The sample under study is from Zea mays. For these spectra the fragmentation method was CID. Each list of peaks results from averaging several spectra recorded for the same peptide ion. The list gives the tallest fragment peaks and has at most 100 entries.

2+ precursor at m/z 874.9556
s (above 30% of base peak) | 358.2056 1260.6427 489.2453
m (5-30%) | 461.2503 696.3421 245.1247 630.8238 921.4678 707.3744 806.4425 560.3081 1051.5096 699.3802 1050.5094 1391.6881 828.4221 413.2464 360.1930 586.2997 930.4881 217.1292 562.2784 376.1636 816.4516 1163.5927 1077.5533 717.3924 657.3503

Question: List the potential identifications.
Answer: {"PFLMPIEDVFSIQGR": "almost certain, 99%"}

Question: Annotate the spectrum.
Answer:
b3	358.2056
y11	1260.6427
b4	489.2453
a4	461.2503
y12 2+	696.3421
b2	245.1247
y11 2+	630.8238
y8	921.4678
y6	707.3744
y7	806.4425
y5	560.3081
y9 M+1	1051.5096
b6	699.3802
y9	1050.5094
y12	1391.6881
b7	828.4221
y3	360.1930
b5	586.2997
a2	217.1292
y10	1163.5927

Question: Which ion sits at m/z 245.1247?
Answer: The signal at m/z 245.1247 corresponds to b2, namely the first 2 residues (PF), charge 1+.

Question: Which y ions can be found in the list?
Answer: y3, y5, y6, y7, y8, y9, y10, y11 and y12.

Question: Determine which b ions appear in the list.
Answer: b2, b3, b4, b5, b6 and b7.